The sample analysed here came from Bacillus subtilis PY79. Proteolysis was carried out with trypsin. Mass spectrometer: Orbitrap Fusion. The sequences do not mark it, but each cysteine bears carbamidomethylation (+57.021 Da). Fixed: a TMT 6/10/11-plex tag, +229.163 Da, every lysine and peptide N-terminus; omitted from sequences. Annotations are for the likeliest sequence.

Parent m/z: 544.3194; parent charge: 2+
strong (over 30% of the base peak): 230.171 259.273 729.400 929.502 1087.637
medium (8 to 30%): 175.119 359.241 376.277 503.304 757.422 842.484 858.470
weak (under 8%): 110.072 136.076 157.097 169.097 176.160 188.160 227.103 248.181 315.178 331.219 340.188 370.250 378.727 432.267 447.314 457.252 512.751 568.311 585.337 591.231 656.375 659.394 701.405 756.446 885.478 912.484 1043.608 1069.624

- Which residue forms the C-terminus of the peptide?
  Arginine, i.e. R.

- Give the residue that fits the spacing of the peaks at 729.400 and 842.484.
  Taking the difference yields 113.084, in agreement with leucine or isoleucine (L/I), residue mass 113.084.

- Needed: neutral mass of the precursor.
  Evaluating 2 × (m/z − 1.00728) gives 1086.624 Da.

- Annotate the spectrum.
  175.119 -> y1; 359.241 -> y3; 585.337 -> y5; 656.375 -> y6; 757.422 -> y7; 331.219 -> b1; 432.267 -> b2; 503.304 -> b3; 729.400 -> b5; 842.484 -> b6; 568.311 -> y5-NH3; 701.405 -> a5; 1087.637 -> precursor; 340.188 -> internal PEI; 230.171 -> whole tag

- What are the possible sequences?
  {"TTAPEIAR": "firm"}

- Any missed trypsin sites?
  No.